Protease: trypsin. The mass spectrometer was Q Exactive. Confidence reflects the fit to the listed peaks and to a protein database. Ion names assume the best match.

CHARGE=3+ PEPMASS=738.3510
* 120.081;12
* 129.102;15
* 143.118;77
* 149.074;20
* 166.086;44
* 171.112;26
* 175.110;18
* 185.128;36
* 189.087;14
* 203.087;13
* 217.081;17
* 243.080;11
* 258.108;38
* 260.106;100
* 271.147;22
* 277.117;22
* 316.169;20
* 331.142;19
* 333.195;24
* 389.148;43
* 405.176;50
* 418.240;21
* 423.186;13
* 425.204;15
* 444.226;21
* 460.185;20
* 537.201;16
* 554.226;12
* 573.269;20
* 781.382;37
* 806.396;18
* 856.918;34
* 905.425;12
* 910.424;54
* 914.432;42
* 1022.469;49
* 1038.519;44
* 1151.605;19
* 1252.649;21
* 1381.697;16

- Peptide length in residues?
  Length: 20 residues.

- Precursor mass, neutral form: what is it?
  That works out to 2212.031 Da: (m/z − 1.00728) × 3.

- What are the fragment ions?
  418.240 = y4+, 781.382 = y7+, 910.424 = y8+, 1038.519 = y9+, 1151.605 = y10+, 1252.649 = y11+, 1381.697 = y12+, 806.396 = y14++, 856.918 = y15++, 171.112 = b2+, 905.425 = y16-NH3++, 143.118 = a2+, 120.081 = immonium F

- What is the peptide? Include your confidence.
  GLSENTTEETLKESFEGSVR, 0.90

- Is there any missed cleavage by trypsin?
  1 (after K12).